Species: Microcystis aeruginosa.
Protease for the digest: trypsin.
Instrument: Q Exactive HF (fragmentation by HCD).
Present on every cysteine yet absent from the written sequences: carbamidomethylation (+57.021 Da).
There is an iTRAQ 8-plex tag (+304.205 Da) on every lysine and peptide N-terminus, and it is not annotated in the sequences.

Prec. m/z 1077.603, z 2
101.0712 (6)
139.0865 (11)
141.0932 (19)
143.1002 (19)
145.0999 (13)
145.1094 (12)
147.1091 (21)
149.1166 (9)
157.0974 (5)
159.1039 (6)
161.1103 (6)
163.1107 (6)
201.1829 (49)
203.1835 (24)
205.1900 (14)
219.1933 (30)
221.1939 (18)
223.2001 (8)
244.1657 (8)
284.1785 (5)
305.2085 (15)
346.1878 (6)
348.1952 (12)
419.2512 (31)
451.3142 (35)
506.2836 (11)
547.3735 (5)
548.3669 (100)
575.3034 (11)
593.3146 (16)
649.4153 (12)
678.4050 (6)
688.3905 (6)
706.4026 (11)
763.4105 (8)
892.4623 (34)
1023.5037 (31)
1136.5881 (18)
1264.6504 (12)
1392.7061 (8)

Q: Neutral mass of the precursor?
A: Mass (neutral) 2153.191 Da, computed as (m/z − 1.00728) × 2.

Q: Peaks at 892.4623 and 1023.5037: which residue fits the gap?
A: Measured gap 131.0414 versus residue mass 131.0405: a match to methionine (M).

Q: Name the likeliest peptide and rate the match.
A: NSSLGEMIQQLTPK [99%]

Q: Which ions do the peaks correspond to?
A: 101.0712 = immonium Q, 305.2085 = cleaved tag, 419.2512 = b1, 451.3142 = y1, 506.2836 = b2, 548.3669 = y2, 575.3034 = b3-H2O, 593.3146 = b3, 649.4153 = y3, 678.4050 = a4, 688.3905 = b4-H2O, 706.4026 = b4, 763.4105 = b5, 892.4623 = b6, 1023.5037 = b7, 1136.5881 = b8, 1264.6504 = b9, 1392.7061 = b10

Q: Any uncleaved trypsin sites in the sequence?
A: None present.

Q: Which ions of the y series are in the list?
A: y1, y2 and y3.

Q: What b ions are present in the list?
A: b1, b2, b3, b4, b5, b6, b7, b8, b9 and b10.

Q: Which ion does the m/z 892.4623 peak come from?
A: m/z 892.4623 is due to b6, that is, the first 6 residues (NSSLGE), charge 1+.